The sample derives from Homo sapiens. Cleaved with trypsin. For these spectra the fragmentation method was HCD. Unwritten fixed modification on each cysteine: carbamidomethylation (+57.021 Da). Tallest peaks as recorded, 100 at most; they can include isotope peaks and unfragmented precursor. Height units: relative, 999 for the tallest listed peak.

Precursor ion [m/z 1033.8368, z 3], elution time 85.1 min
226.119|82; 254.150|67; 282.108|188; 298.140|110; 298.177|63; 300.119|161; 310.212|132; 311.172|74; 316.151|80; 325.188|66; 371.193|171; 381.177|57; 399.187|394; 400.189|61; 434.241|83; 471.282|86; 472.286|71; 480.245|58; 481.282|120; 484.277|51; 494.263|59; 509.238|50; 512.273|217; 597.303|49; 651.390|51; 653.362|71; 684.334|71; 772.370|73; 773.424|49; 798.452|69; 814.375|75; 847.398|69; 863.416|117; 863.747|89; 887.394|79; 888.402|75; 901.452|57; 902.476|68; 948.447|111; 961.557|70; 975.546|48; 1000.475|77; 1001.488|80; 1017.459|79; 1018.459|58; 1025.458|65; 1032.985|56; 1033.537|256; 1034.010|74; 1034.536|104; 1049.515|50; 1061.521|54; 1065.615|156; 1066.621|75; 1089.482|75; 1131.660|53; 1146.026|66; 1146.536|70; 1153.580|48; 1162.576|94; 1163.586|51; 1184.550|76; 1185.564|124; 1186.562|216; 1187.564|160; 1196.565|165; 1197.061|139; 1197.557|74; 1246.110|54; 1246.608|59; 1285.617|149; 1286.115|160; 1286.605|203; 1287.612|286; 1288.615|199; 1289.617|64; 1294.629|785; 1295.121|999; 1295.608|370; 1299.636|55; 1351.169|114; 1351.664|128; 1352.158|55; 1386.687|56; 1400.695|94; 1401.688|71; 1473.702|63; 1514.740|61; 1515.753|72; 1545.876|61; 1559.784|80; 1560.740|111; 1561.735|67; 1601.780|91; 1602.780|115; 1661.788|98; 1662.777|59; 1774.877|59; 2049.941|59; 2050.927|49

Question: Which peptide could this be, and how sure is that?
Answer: DSPVLPVTLQCN[+0.9840]LTSSSHTLTYSYWTK
ID confidence: 95%

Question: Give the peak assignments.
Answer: 282.108 (b3-H2O), 298.177 (PVT internal), 300.119 (b3), 310.212 (PVL internal), 371.193 (a4), 381.177 (b4-H2O), 399.187 (b4), 400.189 (b4 isotope), 434.241 (y3), 484.277 (a5), 494.263 (b5-H2O), 512.273 (b5), 597.303 (y4), 684.334 (y5), 772.370 (y13-NH3++), 847.398 (y6), 948.447 (y7), 1025.458 (y17++), 1061.521 (y8), 1089.482 (y18++), 1146.026 (y19++), 1146.536 (y19++ isotope), 1162.576 (y9), 1163.586 (y9 isotope), 1196.565 (y20++), 1197.061 (y20++ isotope), 1197.557 (y20++ 2nd isotope), 1246.110 (y21++), 1246.608 (y21++ isotope), 1285.617 (y22-H2O++), 1286.115 (y22-H2O++ isotope), 1286.605 (y22-H2O++ 2nd isotope), 1294.629 (y22++), 1295.121 (y22++ isotope), 1299.636 (y10), 1351.169 (y23++), 1351.664 (y23++ isotope), 1352.158 (y23++ 2nd isotope), 1386.687 (y11), 1400.695 (y24++), 1473.702 (y12), 1560.740 (y13), 1561.735 (y13 isotope), 1661.788 (y14), 1662.777 (y14 isotope), 1774.877 (y15), 2049.941 (y17), 2050.927 (y17 isotope)